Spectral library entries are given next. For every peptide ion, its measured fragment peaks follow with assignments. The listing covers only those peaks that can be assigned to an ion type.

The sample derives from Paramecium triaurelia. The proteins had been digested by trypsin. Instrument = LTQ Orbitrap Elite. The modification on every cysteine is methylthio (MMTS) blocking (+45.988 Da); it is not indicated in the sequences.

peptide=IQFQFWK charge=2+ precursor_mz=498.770
120.0813	7	Imm-F
147.1132	13	y1+
159.0922	7	Imm-W
214.1554	6	a2+
225.1237	20	b2-NH3+
242.1501	43	b2+
248.1399	4	QF-CO internal
276.1345	28	QF internal
333.1909	40	y2+
389.2189	3	b3+
404.1933	6	QFQ internal
423.2031	21	FQF internal
442.2268	2	y6++
462.2126	3	QFW internal
480.2614	36	y3+
517.2764	2	b4+
551.2621	5	QFQF internal
591.2951	11	y4-NH3+
608.3182	14	y4+
755.3882	100	y5+
866.4219	40	y6-NH3+
883.4475	46	y6+
Estimated probability: 99%